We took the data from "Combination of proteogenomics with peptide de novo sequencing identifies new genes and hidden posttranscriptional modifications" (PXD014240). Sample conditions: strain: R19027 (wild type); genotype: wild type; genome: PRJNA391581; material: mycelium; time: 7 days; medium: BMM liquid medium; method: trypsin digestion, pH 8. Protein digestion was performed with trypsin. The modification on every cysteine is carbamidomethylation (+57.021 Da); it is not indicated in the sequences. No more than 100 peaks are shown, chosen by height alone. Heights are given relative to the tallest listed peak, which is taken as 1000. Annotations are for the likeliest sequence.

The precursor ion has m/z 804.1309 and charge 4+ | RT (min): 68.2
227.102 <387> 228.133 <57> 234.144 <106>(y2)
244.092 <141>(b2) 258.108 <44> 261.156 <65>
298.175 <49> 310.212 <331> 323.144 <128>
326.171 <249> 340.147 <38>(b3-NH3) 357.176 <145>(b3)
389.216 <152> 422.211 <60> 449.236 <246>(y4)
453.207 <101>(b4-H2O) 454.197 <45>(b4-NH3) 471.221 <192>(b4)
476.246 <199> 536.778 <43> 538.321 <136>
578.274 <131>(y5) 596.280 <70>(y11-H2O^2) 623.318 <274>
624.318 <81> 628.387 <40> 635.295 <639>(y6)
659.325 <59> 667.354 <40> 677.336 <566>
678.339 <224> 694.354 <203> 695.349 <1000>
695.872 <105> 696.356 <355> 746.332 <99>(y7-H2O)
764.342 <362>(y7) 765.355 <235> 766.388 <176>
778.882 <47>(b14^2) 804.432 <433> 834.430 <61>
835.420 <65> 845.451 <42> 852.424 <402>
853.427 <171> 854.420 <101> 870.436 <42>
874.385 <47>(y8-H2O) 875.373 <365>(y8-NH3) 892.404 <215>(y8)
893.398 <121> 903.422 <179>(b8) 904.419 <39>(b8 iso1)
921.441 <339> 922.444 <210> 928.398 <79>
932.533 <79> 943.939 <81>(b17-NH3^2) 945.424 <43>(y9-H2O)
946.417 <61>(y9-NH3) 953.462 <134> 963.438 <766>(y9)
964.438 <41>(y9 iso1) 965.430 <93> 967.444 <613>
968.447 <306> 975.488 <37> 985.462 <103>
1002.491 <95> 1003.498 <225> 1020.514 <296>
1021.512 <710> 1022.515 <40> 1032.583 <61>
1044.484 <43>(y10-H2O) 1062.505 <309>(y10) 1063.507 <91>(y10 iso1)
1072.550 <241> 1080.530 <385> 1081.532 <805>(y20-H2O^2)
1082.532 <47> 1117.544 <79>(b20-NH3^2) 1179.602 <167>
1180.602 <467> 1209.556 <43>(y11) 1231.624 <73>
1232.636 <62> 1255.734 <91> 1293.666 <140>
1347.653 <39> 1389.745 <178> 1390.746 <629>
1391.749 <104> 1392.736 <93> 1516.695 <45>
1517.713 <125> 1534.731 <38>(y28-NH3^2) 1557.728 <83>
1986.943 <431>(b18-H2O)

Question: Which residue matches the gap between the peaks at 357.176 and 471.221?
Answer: The gap is 114.045, which matches asparagine (N), residue mass 114.043.

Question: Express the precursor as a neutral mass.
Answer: By the relation M = (m/z − 1.00728) × 4, M is 3212.494 Da.

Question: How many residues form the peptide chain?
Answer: Number of residues: 29.

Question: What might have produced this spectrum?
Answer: QDLNPTSFMTPRPAPYSTFVAQEGESQSK (probable)

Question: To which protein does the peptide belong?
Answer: tyrosinase (SMACR_01459, A0A8S8ZTB1), residues 391 to 419.

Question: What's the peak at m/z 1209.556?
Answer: The peak at m/z 1209.556 comes from y11, that is, the last 11 residues (FVAQEGESQSK), charge 1+.

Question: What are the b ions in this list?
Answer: b2, b3, b4, b8 and b14.